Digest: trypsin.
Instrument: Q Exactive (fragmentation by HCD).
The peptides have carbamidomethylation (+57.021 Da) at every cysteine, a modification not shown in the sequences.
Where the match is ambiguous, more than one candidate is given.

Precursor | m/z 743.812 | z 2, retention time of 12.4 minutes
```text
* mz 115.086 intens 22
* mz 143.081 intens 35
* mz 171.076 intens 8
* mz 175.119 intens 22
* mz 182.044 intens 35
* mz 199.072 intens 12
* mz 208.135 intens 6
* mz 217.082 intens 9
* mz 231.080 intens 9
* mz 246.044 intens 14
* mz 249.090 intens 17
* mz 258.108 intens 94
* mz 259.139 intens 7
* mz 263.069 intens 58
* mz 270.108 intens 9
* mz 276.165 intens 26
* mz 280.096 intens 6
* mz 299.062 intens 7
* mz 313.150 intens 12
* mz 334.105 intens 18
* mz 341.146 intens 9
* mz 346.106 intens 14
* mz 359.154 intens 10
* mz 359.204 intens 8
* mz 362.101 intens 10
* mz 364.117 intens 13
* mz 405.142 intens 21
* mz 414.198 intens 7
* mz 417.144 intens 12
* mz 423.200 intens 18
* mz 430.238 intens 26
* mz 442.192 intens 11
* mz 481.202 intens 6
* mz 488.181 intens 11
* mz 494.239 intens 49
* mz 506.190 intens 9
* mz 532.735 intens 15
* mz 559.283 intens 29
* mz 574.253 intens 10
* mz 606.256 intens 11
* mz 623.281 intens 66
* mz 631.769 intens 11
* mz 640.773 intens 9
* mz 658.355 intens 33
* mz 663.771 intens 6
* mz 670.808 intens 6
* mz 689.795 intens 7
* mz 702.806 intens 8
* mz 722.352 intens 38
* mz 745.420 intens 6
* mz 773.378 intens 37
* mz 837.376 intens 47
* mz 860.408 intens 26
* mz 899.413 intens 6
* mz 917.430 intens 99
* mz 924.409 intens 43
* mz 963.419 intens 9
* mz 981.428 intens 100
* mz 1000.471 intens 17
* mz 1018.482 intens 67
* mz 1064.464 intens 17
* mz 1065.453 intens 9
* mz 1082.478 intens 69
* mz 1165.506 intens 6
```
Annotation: 981.428: y9, 917.430: y9-CH4SO, 258.108: b3, 1082.478: y10, 1018.482: y10-CH4SO, 623.281: y5, 263.069: DM(+15.99) internal, 494.239: y4, 837.376: y7, 924.409: y8, 722.352: y6, 773.378: y7-CH4SO, 143.081: b2, 658.355: y6-CH4SO, 559.283: y5-CH4SO, 860.408: y8-CH4SO, 430.238: y4-CH4SO, 276.165: y2, 115.086: a2, 175.119: y1, 405.142: b4, 334.105: ADM(+15.99) internal, 423.200: y3, 249.090: M(+15.99)T internal, 1064.464: y10-H2O, 532.735: y10-H2O^2, 346.106: DM(+15.99)T-H2O internal, 364.117: DM(+15.99)T internal, 488.181: b5-H2O, 442.192: b5-CH4SO, 606.256: y5-NH3, 359.154: GSDV internal, 231.080: M(+15.99)T-H2O internal, 963.419: y9-H2O, 506.190: b5, 1065.453: y10-NH3, 341.146: b4-CH4SO, 359.204: y3-CH4SO, 259.139: y2-NH3, 663.771: y12-H2O^2, 1165.506: y11-CH4SO
Candidates:
1) AADM(+15.99)TGSDVEAM(+15.99)TR (0.99)
Mods: oxidation on M4 and oxidation on M12; Bonds covered: 12 of 13; Measured neutral mass: 1485.609 Da; Order taken from the database: none